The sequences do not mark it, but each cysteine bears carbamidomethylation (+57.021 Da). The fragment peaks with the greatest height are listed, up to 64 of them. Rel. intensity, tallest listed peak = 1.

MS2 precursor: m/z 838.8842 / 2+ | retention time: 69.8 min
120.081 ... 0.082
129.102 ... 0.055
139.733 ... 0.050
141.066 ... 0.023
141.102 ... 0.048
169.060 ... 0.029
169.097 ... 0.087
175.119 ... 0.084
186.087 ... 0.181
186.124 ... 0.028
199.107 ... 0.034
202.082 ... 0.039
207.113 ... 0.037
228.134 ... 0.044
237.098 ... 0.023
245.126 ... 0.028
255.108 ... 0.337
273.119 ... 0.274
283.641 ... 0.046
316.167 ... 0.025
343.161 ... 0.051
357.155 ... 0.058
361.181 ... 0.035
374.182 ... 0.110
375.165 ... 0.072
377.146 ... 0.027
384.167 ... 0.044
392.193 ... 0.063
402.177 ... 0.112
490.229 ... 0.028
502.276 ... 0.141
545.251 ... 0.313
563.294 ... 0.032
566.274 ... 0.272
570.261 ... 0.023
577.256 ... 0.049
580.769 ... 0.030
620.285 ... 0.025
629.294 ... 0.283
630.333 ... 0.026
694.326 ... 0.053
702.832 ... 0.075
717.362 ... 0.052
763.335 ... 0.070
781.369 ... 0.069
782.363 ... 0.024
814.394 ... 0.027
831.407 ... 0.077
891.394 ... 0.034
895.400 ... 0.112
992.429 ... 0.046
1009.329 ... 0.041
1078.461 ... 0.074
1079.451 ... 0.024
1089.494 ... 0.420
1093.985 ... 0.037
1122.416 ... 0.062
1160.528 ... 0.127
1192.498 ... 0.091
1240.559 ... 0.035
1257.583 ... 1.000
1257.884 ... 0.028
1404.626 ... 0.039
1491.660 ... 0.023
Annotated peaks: y11 1257.583, y9 1089.494, b3-H2O 255.108, y9(2+) 545.251, y11(2+) 629.294, b3 273.119, b2 186.087, y10 1160.528, b4-H2O 402.177, internal PA 169.097, y1 175.119, immonium F 120.081, y12(2+) 702.832, y6 763.335, y5 577.256, internal PA-CO 141.102, internal NS 202.082, y11-NH3 1240.559, y3 361.181, internal PT 199.107, y7 891.394, y10(2+) 580.769, b2-NH3 169.060, y4 490.229, a3 245.126, internal FPA 316.167, y11-H2O(2+) 620.285, b6-H2O 570.261
Putative IDs:
1. ANSFPAPTQWSEGER (0.99)
Modified residues: none | Monoisotopic mass: 1675.7590 Da | Intensity explained: 65% | Bonds covered: 11 of 14 | Protein's organism: Marchantia polymorpha

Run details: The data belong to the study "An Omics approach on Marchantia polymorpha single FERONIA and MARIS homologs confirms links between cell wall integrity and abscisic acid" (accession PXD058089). The sample material stems from Marchantia polymorpha. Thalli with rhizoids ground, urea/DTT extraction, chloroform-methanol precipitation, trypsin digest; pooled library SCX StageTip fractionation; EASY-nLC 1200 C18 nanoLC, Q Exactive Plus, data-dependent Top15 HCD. Sample conditions: run type: fraction series; material: thallus with rhizoids; pooled conditions: Tak-1, Tak-2, Mpfer-1, Mpmri-1; extract: strong cation exchange fractionation; fraction: SCX fraction 6. The digestion used trypsin. Instrument used: Q Exactive Plus. Fragmentation used: HCD.